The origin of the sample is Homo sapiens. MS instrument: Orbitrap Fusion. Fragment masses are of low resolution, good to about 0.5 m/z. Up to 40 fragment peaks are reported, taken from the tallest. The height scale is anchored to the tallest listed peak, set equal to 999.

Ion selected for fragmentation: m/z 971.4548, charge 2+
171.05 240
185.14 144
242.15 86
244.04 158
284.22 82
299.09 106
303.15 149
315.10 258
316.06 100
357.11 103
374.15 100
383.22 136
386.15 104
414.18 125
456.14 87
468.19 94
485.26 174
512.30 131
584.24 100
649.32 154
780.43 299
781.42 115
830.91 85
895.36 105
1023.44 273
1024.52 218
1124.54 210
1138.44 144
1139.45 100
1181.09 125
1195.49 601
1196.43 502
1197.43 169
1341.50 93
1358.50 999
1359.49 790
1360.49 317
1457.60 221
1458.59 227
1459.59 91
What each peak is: 185.14 -> y1 | 284.22 -> y2 | 383.22 -> y3 | 512.30 -> y4 | 649.32 -> y5 | 780.43 -> y6 | 895.36 -> y7 | 1023.44 -> y8 | 1138.44 -> y9 | 1195.49 -> y10 | 1358.50 -> y11 | 1457.60 -> y12 | 171.05 -> b2 | 242.15 -> b3 | 357.11 -> b4 | 485.26 -> b5 | 584.24 -> b6 | 1341.50 -> y11-17 | 468.19 -> b5-17 | 781.42 -> y6 M+1 | 1024.52 -> y8 M+1 | 1139.45 -> y9 M+1 | 1196.43 -> y10 M+1 | 1359.49 -> y11 M+1 | 1458.59 -> y12 M+1
Top candidate: AVADQVYGDQDMHEVVR[+10.0083]
Reliability: confident, 99%
Modifications: a heavy SILAC label on R17; Calculated mass: 1940.8926 Da; Precursor error: +1.3 ppm; From protein: OTU domain-containing protein 5 (OTUD5, Q96G74); Organism: Homo sapiens; Neutral mass: 1940.895 Da; Order not shown by the fragments: A1-V2